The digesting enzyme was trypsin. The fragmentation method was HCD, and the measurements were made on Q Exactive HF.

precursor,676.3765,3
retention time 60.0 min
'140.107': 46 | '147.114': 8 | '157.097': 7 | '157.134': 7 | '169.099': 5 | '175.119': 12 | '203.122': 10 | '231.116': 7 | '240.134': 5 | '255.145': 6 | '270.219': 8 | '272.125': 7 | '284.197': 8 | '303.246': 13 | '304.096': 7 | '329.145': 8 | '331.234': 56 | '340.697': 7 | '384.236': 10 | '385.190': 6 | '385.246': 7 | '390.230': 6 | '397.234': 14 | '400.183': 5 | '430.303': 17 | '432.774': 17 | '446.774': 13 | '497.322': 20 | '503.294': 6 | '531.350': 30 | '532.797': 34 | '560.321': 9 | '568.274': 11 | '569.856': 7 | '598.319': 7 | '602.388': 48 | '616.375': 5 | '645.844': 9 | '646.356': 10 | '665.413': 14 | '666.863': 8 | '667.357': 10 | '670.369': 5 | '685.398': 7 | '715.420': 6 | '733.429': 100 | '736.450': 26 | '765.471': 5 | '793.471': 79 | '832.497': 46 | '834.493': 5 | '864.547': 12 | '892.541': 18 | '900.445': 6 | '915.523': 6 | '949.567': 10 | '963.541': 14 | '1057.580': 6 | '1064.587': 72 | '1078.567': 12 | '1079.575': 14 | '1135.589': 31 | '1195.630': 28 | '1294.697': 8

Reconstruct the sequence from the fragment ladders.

Since the precursor at m/z 676.3765 has charge 3+, its neutral mass is 2026.108 Da.

From the C-terminus, the y series, with water plus one proton (19.018) as its origin:
y1 147.114: +128.096 = K
y? 331.234: +184.120 = possibly A + L/I (order not shown)
y? 430.303: +99.069 = V
y? 531.350: +101.047 = T
y? 602.388: +71.038 = A
y? 733.429: +131.041 = M
y? 832.497: +99.068 = V
y? 963.541: +131.044 = M
y? 1078.567: +115.026 = D
y? 1135.589: +57.022 = G
Spacing between the final y ion and MH+: 891.53 = a stretch that the mass alone does not identify

b ladder as read from the N-terminus, with a proton (1.007) as the base:
b? 384.236: +383.229 = a stretch that the mass alone does not identify
b? 497.322: +113.086 = L/I
b? 665.413: +168.091 = possibly A + P (order not shown)
b? 736.450: +71.037 = A
b? 793.471: +57.021 = G
b? 892.541: +99.070 = V
b? 949.567: +57.026 = G
b? 1064.587: +115.020 = D
b? 1195.630: +131.043 = M
b? 1294.697: +99.067 = V

Partial sequence: [gap 383.229]L[gap 168.091]AGVGDMVMATV[gap 184.120]K. Each L may be isoleucine.

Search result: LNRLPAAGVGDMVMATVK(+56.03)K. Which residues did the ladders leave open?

The gap of 383.229 is LNR, calculated 383.228.
The gap of 168.091 is PA, calculated 168.090.
The gap of 184.120 is K(+56.03), calculated 184.121.
Calculated mass 2026.107 Da; observed 2026.108 Da.

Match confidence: 0.90
Fragment ions:
147.114 → y1+
157.097 → internal GV
169.099 → internal PA
203.122 → internal MV-CO
231.116 → internal MV
240.134 → internal PAA
272.125 → internal VGD
284.197 → internal VK(+56.03)
304.096 → internal GDM
329.145 → internal GVGD
331.234 → y2+
384.236 → b3+
385.246 → internal TVK(+56.03)
397.234 → b8++
430.303 → y3+
446.774 → b9++
497.322 → b4+
531.350 → y4+
532.797 → b11++
598.319 → b12++
602.388 → y5+
665.413 → b6+
670.369 → precursor-H2O+++
715.420 → y6-H2O+
733.429 → y6+
736.450 → b7+
765.471 → a8+
793.471 → b8+
832.497 → y7+
864.547 → a9+
892.541 → b9+
949.567 → b10+
963.541 → y8+
1064.587 → b11+
1078.567 → y9+
1079.575 → y9+ isotope
1135.589 → y10+
1195.630 → b12+
1294.697 → b13+